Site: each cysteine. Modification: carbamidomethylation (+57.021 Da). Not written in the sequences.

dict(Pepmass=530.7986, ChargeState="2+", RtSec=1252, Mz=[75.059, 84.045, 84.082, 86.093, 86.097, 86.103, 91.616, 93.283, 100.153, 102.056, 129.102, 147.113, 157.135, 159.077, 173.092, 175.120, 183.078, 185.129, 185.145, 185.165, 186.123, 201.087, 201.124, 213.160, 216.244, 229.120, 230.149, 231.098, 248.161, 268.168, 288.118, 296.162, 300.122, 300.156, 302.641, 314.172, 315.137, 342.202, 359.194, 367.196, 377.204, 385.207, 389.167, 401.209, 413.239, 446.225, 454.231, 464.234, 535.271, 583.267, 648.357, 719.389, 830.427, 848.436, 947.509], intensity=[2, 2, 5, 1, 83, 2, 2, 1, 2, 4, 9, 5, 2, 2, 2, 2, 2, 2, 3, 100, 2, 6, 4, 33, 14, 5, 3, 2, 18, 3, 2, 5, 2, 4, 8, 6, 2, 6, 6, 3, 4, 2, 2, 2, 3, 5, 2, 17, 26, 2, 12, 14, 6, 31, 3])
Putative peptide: LVEAIASETK (prob. 99%)
Mods: none | Chemical formula: C46H81N11O17 | Intensity explained: 89% | Bonds covered: 9 of 9 | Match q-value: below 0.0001 | Source protein: Annexin (EmuJ_000041200, A0A087VWP5) | Organism: Echinococcus multilocularis
Labelled peaks:
m/z 147.113: y1
m/z 248.161: y2
m/z 377.204: y3
m/z 464.234: y4
m/z 535.271: y5
m/z 648.357: y6
m/z 719.389: y7
m/z 848.436: y8
m/z 947.509: y9
m/z 213.160: b2
m/z 342.202: b3
m/z 413.239: b4
m/z 129.102: y1-H2O
m/z 230.149: y2-H2O
m/z 359.194: y3-H2O
m/z 446.225: y4-H2O
m/z 830.427: y8-H2O
m/z 185.165: a2
m/z 157.135: int(AI-CO)
m/z 159.077: int(AS)
m/z 173.092: int(EA-CO)
m/z 183.078: int(EA-H2O)
m/z 185.129: int(AI)
m/z 201.087: int(EA)
m/z 201.124: int(VE-CO)
m/z 229.120: int(VE)
m/z 231.098: int(ET)
m/z 288.118: int(ASE)
m/z 296.162: int(EAI-H2O)
m/z 300.156: int(VEA)
m/z 314.172: int(EAI)
m/z 385.207: int(EAIA)
m/z 389.167: int(ASET)
m/z 84.045: imm(E-H2O)
m/z 84.082: imm(K-NH3)
m/z 86.097: imm(L/I)
m/z 102.056: imm(E)

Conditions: Sample species: Echinococcus multilocularis. The sample: material: metacestode vesicle tissue; method: nanoLC C18, Q Exactive, data-dependent label-free. Digestion enzyme: trypsin. Tandem mass spectra were obtained by HCD.